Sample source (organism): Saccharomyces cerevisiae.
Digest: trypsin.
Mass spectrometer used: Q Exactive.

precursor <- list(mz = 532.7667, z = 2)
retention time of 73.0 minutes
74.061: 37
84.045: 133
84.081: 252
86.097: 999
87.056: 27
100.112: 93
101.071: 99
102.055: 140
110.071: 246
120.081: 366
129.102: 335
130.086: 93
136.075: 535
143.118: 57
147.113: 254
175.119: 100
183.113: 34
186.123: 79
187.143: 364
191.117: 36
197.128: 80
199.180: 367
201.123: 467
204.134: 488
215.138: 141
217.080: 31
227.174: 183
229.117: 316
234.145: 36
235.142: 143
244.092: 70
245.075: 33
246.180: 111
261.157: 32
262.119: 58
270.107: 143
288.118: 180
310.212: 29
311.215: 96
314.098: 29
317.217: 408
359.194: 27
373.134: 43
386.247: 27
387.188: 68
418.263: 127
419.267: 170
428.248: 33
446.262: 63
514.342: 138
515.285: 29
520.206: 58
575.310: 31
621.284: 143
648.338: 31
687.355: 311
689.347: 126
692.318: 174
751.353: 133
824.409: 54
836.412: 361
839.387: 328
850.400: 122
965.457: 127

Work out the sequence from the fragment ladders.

The precursor, m/z 532.7667 with charge state 2+, has neutral mass 1063.519 Da.

Here is the y series, read from the C-terminus and starting from water plus a proton (19.018):
y1 147.113: +128.095 = K
y2 204.134: +57.021 = G
y3 317.217: +113.083 = L/I
y4 446.262: +129.045 = E
y5 575.310: +129.048 = E
y6 689.347: +114.037 = N
y7 836.412: +147.065 = F
y8 965.457: +129.045 = E
MH+ - last y ion: 99.07 = V

The matching sequence is VEFNEELGK, which has a calculated mass of 1063.519 Da. The mass differences alone cannot distinguish L from I.

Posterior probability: 0.99
Matched peaks: 84.045 Imm-E-H2O, 84.081 Imm-K-NH3, 86.097 Imm-L/I, 87.056 Imm-N, 102.055 Imm-E, 120.081 Imm-F, 129.102 y1-H2O+, 130.086 y1-NH3+, 147.113 y1+, 186.123 y2-H2O+, 201.123 a2+, 204.134 y2+, 229.117 b2+, 317.217 y3+, 373.134 int. NEE, 428.248 y4-H2O+, 446.262 y4+, 520.206 int. EFNE, 575.310 y5+, 689.347 y6+, 836.412 y7+, 965.457 y8+